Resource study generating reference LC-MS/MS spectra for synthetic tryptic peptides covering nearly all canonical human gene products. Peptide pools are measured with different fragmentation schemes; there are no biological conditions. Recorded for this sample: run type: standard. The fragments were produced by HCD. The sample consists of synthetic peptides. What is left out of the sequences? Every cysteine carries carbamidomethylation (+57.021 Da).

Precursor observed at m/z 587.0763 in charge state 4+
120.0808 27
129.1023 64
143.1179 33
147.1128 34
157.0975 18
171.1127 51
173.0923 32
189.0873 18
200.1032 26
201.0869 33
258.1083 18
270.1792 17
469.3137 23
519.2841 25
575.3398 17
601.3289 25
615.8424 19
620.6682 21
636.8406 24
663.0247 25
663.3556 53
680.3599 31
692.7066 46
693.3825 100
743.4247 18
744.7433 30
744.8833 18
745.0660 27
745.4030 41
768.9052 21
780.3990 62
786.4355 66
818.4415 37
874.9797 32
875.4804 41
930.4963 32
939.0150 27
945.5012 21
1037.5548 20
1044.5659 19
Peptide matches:
* LGVAQQLVEKGANPDHLSVLEK: 0.90
Modified residues: none | Elemental formula: C103H173N29O33 | Error: +0.4 ppm | Bond coverage: 10 of 21 | Observed mass: 2344.276 Da | Residues the ladder does not order: A4-Q5, E9-N13, P14-L17, S18-E21
Ions assigned:
147.1128 y1
575.3398 y5
1037.5548 y9
519.2841 y9++
768.9052 y14++
818.4415 y15++
874.9797 y16++
939.0150 y17++
692.7066 y19+++
744.7433 y21+++
171.1127 b2
270.1792 b3
129.1023 y1-H2O
930.4963 y17-NH3++
143.1179 a2
157.0975 internal-GV
200.1032 internal-AQ
875.4804 y16++ isotope